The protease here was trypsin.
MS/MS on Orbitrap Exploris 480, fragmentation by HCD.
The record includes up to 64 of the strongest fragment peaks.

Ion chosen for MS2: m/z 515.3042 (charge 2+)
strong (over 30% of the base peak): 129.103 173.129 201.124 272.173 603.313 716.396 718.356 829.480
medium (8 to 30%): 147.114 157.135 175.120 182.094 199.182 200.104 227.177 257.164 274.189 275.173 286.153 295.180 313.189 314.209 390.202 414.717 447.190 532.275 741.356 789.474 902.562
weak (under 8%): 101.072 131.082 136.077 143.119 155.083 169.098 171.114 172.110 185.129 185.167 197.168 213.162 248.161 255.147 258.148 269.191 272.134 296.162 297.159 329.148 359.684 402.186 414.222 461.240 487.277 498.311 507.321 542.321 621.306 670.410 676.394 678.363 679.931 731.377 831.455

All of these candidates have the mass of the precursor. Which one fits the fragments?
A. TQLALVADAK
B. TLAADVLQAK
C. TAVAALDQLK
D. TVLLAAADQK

Pick D, TVLLAAADQK.

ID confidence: near certain, 99%
Fragment matches: {"101.072": "Imm-Q", "129.103": "y1-H2O", "147.114": "y1", "157.135": "int LA-CO", "173.129": "a2", "185.129": "int LA", "185.167": "int VL-CO", "199.182": "int LL-CO", "201.124": "b2", "213.162": "int VL", "227.177": "int LL", "257.164": "y2-H2O", "258.148": "y2-NH3", "275.173": "y2", "314.209": "b3", "329.148": "int AAAD", "390.202": "y3", "461.240": "y4", "532.275": "y5", "603.313": "y6", "716.396": "y7", "829.480": "y8"}